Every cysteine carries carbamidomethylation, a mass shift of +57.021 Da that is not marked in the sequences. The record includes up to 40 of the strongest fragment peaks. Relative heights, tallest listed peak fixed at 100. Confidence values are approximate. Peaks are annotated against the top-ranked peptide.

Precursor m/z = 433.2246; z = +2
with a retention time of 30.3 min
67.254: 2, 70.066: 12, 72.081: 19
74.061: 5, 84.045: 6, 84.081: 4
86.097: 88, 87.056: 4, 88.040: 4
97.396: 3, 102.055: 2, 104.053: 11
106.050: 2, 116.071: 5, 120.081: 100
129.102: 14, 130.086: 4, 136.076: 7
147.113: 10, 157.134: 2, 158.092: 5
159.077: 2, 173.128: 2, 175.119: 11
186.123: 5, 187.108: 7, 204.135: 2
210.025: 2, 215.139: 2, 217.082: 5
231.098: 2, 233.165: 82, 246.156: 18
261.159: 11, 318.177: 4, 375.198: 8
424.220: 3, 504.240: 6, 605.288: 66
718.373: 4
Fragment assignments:
175.119  y1
246.156  y2
375.198  y3
504.240  y4
605.288  y5
718.373  y6
261.159  b2
158.092  y1-NH3
233.165  a2
424.220  precursor-H2O 2+
215.139  internal IT
231.098  internal TE
74.061  imm(T)
84.045  imm(E-H2O)
86.097  imm(L/I)
102.055  imm(E)
120.081  imm(F)
Best match: FITEEAR, probability 99%
Modifications: none | Monoisotopic mass: 864.4341 Da | Mass error: +0.6 ppm | Matched intensity: 76% | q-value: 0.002 | Protein: Uncharacterized protein (PLOB_00023445, A0ABN8NPU8) | Protein positions: 660-666 | Observed mass: 864.435 Da

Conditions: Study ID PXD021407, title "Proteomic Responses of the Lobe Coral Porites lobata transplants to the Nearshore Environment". The specimen is from Porites lobata. The sample: material: coral fragment; extract: host S9 post-mitochondrial protein fraction, tryptic digest. The protease used was trypsin. For these measurements the instrument was Q Exactive and fragmentation was done by HCD.